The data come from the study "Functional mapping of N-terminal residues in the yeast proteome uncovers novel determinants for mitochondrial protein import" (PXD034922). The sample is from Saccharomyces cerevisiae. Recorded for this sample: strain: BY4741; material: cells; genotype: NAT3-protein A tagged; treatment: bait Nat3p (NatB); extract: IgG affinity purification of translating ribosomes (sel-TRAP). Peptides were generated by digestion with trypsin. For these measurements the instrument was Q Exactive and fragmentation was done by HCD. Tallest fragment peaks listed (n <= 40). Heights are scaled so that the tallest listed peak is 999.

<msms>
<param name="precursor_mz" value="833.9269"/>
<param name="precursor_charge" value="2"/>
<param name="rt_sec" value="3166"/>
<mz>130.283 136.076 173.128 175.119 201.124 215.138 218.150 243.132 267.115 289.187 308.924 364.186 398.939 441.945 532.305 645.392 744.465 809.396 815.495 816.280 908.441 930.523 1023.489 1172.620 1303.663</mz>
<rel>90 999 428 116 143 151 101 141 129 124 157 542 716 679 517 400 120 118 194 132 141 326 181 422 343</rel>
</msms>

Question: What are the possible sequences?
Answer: SLYMNQDAVLGSVAAK
Estimated confidence: 0.99

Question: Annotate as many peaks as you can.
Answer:
136.076	immonium Y
173.128	a2
201.124	b2
218.150	y2
289.187	y3
364.186	b3
532.305	y6
645.392	y7
744.465	y8
815.495	y9
930.523	y10
1172.620	y12
1303.663	y13

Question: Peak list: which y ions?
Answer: y2, y3, y6, y7, y8, y9, y10, y12 and y13.

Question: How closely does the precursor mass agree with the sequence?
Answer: The theoretical m/z is 833.9271, which gives an error of -0.2 ppm.

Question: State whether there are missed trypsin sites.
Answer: No site was missed.